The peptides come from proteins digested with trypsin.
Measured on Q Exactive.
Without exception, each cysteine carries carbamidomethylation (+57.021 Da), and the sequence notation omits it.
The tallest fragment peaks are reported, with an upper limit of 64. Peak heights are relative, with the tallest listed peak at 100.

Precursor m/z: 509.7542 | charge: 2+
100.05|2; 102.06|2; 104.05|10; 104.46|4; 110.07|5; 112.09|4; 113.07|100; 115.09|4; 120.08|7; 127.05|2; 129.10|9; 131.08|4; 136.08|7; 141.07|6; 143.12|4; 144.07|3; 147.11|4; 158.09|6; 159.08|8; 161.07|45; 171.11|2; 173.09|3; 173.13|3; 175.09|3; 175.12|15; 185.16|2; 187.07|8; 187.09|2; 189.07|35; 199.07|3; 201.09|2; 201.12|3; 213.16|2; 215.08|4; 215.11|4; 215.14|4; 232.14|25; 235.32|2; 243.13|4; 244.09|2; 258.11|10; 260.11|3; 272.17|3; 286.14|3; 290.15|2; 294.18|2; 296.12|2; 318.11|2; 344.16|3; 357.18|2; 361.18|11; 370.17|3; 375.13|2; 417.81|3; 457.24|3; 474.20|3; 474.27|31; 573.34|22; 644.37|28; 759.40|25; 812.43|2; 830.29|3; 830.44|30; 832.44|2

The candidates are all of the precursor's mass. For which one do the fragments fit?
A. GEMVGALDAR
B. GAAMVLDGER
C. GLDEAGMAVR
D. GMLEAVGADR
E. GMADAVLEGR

Best fit: E
b and y ions matched in the spectrum: 7 for A, 2 for B, 3 for C, 5 for D and 11 for E.

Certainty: confident
Peak identities: imm E (102.06) | imm M (104.05) | imm R-NH3 (112.09) | AV-CO internal (143.12) | y1-NH3 (158.09) | AD-CO internal (159.08) | a2 (161.07) | AV internal (171.11) | y1 (175.12) | VL-CO internal (185.16) | AD internal (187.07) | b2 (189.07) | VL internal (213.16) | y2-NH3 (215.11) | LE-CO internal (215.14) | y2 (232.14) | LE internal (243.13) | ADA internal (258.11) | b3 (260.11) | DAV internal (286.14) | MAD internal (318.11) | y3-NH3 (344.16) | ADAV internal (357.18) | y3 (361.18) | b4 (375.13) | y4-NH3 (457.24) | y4 (474.27) | y5 (573.34) | y6 (644.37) | y7 (759.40) | y8-H2O (812.43) | y8 (830.44)